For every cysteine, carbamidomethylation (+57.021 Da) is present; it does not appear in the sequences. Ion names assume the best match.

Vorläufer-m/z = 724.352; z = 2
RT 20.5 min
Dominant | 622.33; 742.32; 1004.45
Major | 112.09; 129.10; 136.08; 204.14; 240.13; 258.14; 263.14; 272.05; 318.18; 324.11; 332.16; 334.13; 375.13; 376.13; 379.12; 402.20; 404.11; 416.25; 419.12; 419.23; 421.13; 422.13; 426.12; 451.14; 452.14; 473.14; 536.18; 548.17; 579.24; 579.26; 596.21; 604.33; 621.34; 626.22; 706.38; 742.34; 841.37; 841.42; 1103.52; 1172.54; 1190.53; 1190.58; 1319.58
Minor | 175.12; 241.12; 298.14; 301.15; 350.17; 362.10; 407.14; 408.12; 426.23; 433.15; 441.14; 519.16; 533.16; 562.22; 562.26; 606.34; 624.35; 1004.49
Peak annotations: 129.10: y1-H2O, 136.08: imm(Y), 204.14: y2, 240.13: b2-H2O, 241.12: b2-NH3, 258.14: b2, 301.15: y3-NH3, 318.18: y3, 332.16: internal SVY-H2O, 350.17: internal SVY, 402.20: y4-NH3, 419.23: y4, 426.23: b7-H2O++, 433.15: internal CTNG, 562.22: y5-NH3, 579.26: y5, 706.38: b6, 742.32: y6, 1004.45: y8, 1103.52: y9, 1172.54: y10-H2O, 1190.53: y10, 1319.58: y11
Putative IDs:
  KESVYVYCTNGK [99%]
Molecular formula: C63H98N16O21S | Monoisotopic mass: 1446.6813 Da | Matched intensity: 40% | Cleavages seen: 9 of 11 | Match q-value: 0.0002 | Source protein: Beta-defensin 36 (Defb36, Q8K3U4) | Species: Mus musculus | Neutral mass: 1446.689 Da

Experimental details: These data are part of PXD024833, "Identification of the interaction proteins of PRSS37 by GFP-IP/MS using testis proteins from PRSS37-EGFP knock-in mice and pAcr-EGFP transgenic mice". The sample was obtained from Mus musculus. Sample conditions: material: testis; genotype: pAcr-EGFP transgenic; extract: anti-GFP immunoprecipitation. Protease: trypsin. Source instrument: TripleTOF 5600.